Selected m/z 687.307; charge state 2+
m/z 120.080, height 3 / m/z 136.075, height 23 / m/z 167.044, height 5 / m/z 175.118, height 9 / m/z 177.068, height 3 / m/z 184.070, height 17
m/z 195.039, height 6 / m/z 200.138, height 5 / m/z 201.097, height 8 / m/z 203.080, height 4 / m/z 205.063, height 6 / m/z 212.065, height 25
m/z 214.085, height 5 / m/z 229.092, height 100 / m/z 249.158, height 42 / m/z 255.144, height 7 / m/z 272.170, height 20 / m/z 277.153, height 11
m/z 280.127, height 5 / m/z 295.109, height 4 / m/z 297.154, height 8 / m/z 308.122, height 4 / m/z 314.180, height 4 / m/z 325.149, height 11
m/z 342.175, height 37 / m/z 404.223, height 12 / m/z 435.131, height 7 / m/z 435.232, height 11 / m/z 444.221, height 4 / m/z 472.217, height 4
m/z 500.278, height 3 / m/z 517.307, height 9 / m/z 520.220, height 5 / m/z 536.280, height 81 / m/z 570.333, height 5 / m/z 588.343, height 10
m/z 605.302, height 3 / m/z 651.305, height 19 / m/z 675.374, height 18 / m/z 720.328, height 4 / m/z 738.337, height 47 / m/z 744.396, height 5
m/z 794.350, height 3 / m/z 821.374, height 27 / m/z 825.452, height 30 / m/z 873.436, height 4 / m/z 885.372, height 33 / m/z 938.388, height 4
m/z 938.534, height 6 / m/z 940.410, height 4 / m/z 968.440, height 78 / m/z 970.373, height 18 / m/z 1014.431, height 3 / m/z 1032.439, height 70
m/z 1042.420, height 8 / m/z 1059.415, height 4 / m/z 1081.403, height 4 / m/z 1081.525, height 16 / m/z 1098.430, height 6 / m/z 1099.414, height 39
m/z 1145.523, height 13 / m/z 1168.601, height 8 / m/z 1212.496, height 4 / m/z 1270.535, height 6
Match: NNIFM(ox)SN(deam)TYPR
Probability: 99%
Alternative assignments: none found
Chemical formula: C59H88N16O20S; Theoretical neutral mass: 1372.6082 Da; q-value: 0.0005; From protein: Myeloperoxidase (Mpo, P11247); Residues: 689-699; Organism: Mus musculus; Order not fixed by the main ion series: none
Peak annotations: immonium F (120.080), immonium Y (136.075), y1 (175.118), a2 (201.097), b2-NH3 (212.065), b2 (229.092), y2-NH3 (255.144), y2 (272.170), int. FM(ox) (295.109), a3 (314.180), b3-NH3 (325.149), b3 (342.175), y3 (435.232), b4-NH3 (472.217), y4 (536.280), y5 (651.305), y6-H2O (720.328), y6 (738.337), y7-CH4SO (821.374), y7 (885.372), y8-CH4SO (968.440), y8-H2O (1014.431), y8 (1032.439), y9-CH4SO (1081.525), y9 (1145.523)

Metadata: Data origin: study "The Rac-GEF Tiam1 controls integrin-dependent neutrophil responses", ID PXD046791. Taxon: Mus musculus. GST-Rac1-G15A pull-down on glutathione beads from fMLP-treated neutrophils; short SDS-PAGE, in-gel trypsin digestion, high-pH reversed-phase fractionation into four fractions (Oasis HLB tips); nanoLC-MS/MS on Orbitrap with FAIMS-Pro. For digestion, trypsin was used. Precursors were fragmented using HCD; instrument: Orbitrap Fusion Lumos.